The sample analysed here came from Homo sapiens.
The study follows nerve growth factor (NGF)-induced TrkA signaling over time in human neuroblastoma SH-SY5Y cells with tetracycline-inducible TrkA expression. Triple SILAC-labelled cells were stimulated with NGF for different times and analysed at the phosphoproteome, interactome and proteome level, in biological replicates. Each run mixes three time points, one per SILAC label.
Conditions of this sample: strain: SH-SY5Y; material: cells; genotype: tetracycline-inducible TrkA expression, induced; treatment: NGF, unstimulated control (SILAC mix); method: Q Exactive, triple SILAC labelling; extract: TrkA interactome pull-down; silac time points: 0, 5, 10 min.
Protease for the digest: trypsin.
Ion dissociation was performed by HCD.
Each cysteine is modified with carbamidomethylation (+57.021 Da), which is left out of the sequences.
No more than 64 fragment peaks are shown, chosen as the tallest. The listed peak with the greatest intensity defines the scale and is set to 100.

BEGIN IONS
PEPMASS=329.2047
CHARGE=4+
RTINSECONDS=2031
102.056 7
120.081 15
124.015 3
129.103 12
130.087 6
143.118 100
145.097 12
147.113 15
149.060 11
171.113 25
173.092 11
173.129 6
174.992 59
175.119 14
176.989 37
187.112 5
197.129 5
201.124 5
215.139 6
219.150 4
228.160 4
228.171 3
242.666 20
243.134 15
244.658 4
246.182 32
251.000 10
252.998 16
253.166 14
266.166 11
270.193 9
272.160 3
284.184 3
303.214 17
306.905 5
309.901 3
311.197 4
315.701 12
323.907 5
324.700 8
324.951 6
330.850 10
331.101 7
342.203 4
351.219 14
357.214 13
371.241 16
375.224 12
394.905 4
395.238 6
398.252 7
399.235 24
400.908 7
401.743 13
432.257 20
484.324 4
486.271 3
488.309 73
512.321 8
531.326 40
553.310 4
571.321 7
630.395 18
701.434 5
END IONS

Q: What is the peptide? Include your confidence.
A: IRELTAVVQ[+0.9840]KR, 99%

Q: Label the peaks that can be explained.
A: 102.056 imm(E) | 175.119 y1 | 253.166 b2-NH3 | 266.166 y4(2+) | 270.193 b2 | 272.160 int. TAV | 303.214 y2 | 315.701 y5(2+) | 324.700 p-H2O(4+) | 324.951 p-H2O(4+)+i | 351.219 y6(2+) | 357.214 int. VQ[+0.9840]K | 371.241 a3 | 399.235 b3 | 400.908 y10(3+) | 401.743 y7(2+) | 432.257 y3 | 484.324 a4 | 512.321 b4 | 531.326 y4 | 630.395 y5 | 701.434 y6

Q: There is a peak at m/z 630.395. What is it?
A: m/z 630.395 corresponds to y5, i.e. the last 5 residues (VVQKR), charge 1+.

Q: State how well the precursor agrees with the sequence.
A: m/z calculated: 329.2029. Resulting error: +5.3 ppm.

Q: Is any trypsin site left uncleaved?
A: 2, after R2 and K10.

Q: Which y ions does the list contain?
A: y1, y2, y3, y4, y5, y6, y7 and y10.